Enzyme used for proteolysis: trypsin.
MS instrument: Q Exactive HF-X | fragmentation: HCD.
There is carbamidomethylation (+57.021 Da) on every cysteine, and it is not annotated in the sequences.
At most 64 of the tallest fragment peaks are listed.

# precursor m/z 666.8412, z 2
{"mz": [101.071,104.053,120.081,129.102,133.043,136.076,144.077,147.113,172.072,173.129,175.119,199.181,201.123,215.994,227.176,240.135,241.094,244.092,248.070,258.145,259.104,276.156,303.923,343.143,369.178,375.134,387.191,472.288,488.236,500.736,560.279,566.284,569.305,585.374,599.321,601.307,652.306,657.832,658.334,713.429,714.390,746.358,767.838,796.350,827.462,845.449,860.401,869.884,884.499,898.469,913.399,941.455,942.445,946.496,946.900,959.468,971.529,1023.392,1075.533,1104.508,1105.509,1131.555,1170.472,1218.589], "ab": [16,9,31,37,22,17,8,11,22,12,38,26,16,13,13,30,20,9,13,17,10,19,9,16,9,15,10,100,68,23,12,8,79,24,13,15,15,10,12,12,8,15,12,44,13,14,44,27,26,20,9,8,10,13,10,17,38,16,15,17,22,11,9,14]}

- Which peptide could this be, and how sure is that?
  EKETMIIPDEK
Match confidence: very strong

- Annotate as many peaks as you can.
  104.05 [immonium M], 129.10 [y1-H2O+], 147.11 [y1+], 240.14 [b2-H2O+], 258.15 [b2+], 276.16 [y2+], 369.18 [b3-H2O+], 387.19 [b3+], 488.24 [b4+], 657.83 [precursor-H2O++], 658.33 [precursor-NH3++], 845.45 [b7+], 946.50 [y8+], 1075.53 [y9+]
Probable second peptide in the scan: ISCSGNQLPTVR [z=2] - 175.12 [y1+], 201.12 [b2+], 472.29 [y4+], 585.37 [y5+], 713.43 [y6+], 884.50 [y8+], 971.53 [y9+], 1131.56 [y10+], 1218.59 [y11+]